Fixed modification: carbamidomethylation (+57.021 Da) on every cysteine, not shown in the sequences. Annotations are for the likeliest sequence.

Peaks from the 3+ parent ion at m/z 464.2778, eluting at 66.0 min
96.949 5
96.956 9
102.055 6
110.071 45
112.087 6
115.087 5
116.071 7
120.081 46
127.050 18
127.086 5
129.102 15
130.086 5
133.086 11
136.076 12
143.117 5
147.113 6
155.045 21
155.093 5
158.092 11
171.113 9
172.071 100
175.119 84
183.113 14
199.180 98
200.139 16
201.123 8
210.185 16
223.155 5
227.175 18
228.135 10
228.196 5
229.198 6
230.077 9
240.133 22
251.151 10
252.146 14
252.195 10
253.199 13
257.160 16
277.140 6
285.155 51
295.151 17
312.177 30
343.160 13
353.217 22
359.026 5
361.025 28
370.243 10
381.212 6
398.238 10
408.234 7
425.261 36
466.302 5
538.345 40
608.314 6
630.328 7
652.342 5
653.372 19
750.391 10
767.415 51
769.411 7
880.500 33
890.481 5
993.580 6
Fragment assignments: [(110.071, "imm. H"), (112.087, "imm. R-NH3"), (143.117, "internal LG-CO"), (158.092, "y1-NH3"), (171.113, "internal LG"), (172.071, "internal GN"), (175.119, "y1"), (199.180, "a2"), (200.139, "internal NL-CO"), (223.155, "internal LH-CO"), (227.175, "b2"), (228.135, "internal NL"), (230.077, "internal ND"), (251.151, "internal LH"), (285.155, "internal LGN"), (295.151, "y2-NH3"), (312.177, "y2"), (343.160, "internal LND"), (370.243, "a4"), (381.212, "b4-NH3"), (398.238, "b4"), (408.234, "y3-NH3"), (425.261, "y3"), (538.345, "y4"), (653.372, "y5"), (750.391, "y6-NH3"), (767.415, "y6"), (880.500, "y7"), (993.580, "y8")]
Match: LLGNLLNDILHR (prob. 99%)
Formula: C62H107N19O17; Calculated mass: 1389.8092 Da; Precursor mass error: +1.7 ppm; Share of listed intensity explained: 66%; Bond coverage: 9 of 11; Precursor neutral mass: 1389.812 Da; Order not shown by the fragments: G3-N4

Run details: Enzyme: trypsin. Fragmentation mode: HCD.